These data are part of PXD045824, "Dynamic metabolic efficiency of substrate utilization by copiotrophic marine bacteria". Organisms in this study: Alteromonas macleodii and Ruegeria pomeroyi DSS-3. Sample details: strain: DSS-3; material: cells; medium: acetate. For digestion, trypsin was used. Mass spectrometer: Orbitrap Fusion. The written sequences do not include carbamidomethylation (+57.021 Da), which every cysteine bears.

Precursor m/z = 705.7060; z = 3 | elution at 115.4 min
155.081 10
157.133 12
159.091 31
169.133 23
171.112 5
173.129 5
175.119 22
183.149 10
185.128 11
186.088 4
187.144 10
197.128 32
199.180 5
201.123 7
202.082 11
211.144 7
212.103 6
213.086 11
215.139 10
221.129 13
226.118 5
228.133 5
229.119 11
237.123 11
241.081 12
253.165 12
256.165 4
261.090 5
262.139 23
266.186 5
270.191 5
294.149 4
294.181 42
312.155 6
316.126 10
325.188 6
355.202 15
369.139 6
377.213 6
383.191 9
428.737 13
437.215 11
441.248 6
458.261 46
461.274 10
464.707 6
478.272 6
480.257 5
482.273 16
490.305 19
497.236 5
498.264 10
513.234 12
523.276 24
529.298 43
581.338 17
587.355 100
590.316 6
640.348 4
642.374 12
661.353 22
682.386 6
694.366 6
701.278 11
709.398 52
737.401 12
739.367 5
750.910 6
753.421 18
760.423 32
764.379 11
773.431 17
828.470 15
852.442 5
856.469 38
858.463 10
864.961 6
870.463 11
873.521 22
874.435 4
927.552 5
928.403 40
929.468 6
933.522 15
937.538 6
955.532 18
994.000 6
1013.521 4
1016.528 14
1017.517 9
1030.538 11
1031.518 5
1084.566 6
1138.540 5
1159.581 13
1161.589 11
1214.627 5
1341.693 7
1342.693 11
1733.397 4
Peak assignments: 294.181 is y2, 197.128 is y3(2+), 490.305 is y4, 587.355 is y5, 773.431 is y6, 1030.538 is y8, 1159.581 is y9, 874.435 is y14(2+), 270.191 is b2, 482.273 is b4, 581.338 is b5, 709.398 is b6, 355.202 is b6(2+), 856.469 is b7, 428.737 is b7(2+), 955.532 is b8, 478.272 is b8(2+), 1084.566 is b9, 1341.693 is b11, 764.379 is b12(2+), 1013.521 is y8-NH3, 694.366 is y11-H2O(2+), 253.165 is b2-NH3, 175.119 is b3-H2O(2+), 937.538 is b8-H2O, 852.442 is b14-H2O(2+), 828.470 is a7, 312.155 is internal PDV, 441.248 is internal PPVF, 480.257 is internal WPPV, 159.091 is imm W, 1342.693 is b11 M+1
Ranked matches:
1. LRPDVQFVEEQWPPVFK isolated at M+1 90%
Elemental formula: C101H148N24O26 | Calculated monoisotopic mass: 2113.0997 Da | Share of listed intensity explained: 43% | Bonds covered: 13 of 16 | Order taken from the database: L1-R2, E10-Q11, F16-K17
Probably mixed in: IGGAQAIAALAYGTDTIAPVDK [z=3] - 171.112 is b2, 228.133 is b3, 262.139 is y2, 458.261 is y4, 498.264 is b6, 529.298 is y5, 682.386 is b8, 753.421 is b9, 1016.528 is y10